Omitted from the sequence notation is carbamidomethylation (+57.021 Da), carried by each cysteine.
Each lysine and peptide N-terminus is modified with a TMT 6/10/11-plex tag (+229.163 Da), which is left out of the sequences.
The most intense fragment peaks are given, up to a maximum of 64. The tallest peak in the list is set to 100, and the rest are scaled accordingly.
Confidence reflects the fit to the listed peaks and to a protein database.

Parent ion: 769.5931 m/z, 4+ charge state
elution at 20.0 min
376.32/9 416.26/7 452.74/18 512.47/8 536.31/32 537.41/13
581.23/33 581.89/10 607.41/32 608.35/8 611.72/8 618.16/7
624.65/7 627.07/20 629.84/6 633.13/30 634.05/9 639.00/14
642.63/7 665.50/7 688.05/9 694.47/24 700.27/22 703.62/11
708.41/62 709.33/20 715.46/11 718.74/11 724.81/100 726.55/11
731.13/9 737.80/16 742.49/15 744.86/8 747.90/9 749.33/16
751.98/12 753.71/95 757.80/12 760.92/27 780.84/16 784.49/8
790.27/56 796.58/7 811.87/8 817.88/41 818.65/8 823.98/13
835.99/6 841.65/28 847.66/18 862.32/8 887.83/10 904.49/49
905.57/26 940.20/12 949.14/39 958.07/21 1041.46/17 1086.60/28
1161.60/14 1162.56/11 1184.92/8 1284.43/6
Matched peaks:
376.32 → y1
536.31 → y2
607.41 → y3
708.41 → y4
904.49 → y6
452.74 → y6 2+
1161.60 → y8
416.26 → b2
751.98 → b11 2+
958.07 → b15 2+
1086.60 → b17 2+
724.81 → b17 3+
790.27 → b19 3+
823.98 → b20 3+
847.66 → b21 3+
949.14 → b15-H2O 2+
581.23 → b13 3+ or y8 2+
718.74 → y11 2+ or b17-H2O 3+
537.41 → y2 isotope
608.35 → y3 isotope
709.33 → y4 isotope
905.57 → y6 isotope
1162.56 → y8 isotope
Putative peptide: ADCGHPCM[Oxidation]APCHTSSPCPVTACK
Reliability: 0.99
Alternative assignments: none in contention
Modifications: oxidation on M8
Molecular formula: C118[13C]8H201N35[15N]2O40S6
Monoisotopic mass: 3074.3365 Da
Bonds covered: 8 of 22
Precursor neutral mass: 3074.343 Da

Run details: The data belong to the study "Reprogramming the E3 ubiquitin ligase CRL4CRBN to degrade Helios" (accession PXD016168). The sample originates from Homo sapiens. The peptides come from proteins digested with trypsin. The mass spectrometer used was Orbitrap Fusion Lumos, with CID as the fragmentation method. Fragment m/z values are accurate only to about 0.5.